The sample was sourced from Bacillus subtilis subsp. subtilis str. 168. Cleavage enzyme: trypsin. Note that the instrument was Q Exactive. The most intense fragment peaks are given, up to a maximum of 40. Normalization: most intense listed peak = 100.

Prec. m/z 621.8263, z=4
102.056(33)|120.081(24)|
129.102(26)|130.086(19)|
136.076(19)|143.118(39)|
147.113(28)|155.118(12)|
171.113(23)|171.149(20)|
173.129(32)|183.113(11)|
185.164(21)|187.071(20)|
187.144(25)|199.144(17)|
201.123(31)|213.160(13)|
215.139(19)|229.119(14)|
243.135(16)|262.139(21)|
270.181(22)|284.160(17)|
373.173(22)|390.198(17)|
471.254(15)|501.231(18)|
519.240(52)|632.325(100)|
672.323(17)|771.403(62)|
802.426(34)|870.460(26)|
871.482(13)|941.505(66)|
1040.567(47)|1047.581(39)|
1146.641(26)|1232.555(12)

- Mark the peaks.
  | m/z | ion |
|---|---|
| 102.056 | Imm-E |
| 129.102 | y1-H2O |
| 130.086 | y1-NH3 |
| 143.118 | int(VA-CO) |
| 147.113 | y1 |
| 171.113 | int(VA) |
| 171.149 | int(VV-CO) |
| 185.164 | int(VL-CO) |
| 187.071 | int(GE) |
| 199.144 | int(VV) |
| 201.123 | int(ID-CO) |
| 213.160 | int(VL) |
| 215.139 | int(IE-CO) |
| 229.119 | int(ID) |
| 243.135 | int(IE) |
| 262.139 | y2 |
| 270.181 | int(VVA) |
| 373.173 | y3-NH3 |
| 390.198 | y3 |
| 471.254 | b9++ |
| 501.231 | y4-H2O |
| 519.240 | y4 |
| 632.325 | y5 |
| 672.323 | b6 |
| 771.403 | b7 |
| 802.426 | y7 |
| 870.460 | b8 |
| 941.505 | b9 |
| 1040.567 | b10 |
| 1232.555 | y11 |

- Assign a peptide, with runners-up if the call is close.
  1) AIDRSEVVAVVLDGEEGIIEQDK (99%)

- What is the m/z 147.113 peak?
  Ion: y1. m/z: 147.113. Corresponds to the last residue (K), charge 1+.

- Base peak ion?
  mz=632.325; ion=y5; description=the last 5 residues (IEQDK), charge 1+

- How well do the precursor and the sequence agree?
  Using the theoretical m/z of 621.8262, one obtains an error of +0.2 ppm.

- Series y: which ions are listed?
  y1, y2, y3, y4, y5, y7 and y11.